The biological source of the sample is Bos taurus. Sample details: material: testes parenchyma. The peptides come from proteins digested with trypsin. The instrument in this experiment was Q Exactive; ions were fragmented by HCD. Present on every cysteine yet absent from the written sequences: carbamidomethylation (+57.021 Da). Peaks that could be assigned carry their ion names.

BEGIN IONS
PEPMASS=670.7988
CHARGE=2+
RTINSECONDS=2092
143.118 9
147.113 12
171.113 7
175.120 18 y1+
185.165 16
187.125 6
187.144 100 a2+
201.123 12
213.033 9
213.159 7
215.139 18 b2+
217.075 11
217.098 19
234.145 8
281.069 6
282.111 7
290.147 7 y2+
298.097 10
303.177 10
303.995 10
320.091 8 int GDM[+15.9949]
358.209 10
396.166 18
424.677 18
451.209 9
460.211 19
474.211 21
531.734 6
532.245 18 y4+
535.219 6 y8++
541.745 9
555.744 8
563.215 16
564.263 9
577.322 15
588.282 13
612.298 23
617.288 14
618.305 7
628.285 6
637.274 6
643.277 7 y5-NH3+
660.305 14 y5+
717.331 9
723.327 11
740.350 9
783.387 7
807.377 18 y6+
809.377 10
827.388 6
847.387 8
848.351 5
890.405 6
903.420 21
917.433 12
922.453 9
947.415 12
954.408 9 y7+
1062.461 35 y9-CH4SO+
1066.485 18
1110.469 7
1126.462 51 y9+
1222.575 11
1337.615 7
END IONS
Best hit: TIGDM[+15.9949]FQNQDR
Conf.: firm, 99%
PTMs: oxidation on M5 | Chemical formula: C54H85N17O21S | Precursor error: +0.3 ppm | Intensity explained: 36% | From protein: Peptidyl-prolyl cis-trans isomerase FKBP10 (FKBP10, Q2HJ89) | Taxon: Bos taurus | Measured neutral mass: 1339.583 Da | Stretches of unproven order: T1-I2, N8-Q9